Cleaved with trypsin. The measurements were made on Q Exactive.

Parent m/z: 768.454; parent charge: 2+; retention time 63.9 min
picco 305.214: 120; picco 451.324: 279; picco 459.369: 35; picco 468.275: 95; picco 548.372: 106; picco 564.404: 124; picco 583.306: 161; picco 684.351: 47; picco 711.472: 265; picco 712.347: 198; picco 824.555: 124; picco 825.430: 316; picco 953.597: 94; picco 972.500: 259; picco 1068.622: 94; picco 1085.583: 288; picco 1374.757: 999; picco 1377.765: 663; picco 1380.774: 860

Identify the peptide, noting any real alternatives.
[TMTpro]-YDEIFLK[TMTpro], 0.99

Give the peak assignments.
b4 825.430, b6 1085.583, y1 451.324, y3 711.472, b5 972.500, b3 712.347, b2 583.306, y2 564.404, y4 824.555, cleaved tag 305.214, b1 468.275, y6 1068.622, y5 953.597, a3 684.351

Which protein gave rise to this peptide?
Epidermal growth factor receptor substrate 15 (EPS15, P42566), residues 228 to 234.

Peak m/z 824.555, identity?
The signal at m/z 824.555 corresponds to y4, namely the last 4 residues (IFLK), charge 1+.

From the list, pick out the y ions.
y1, y2, y3, y4, y5 and y6.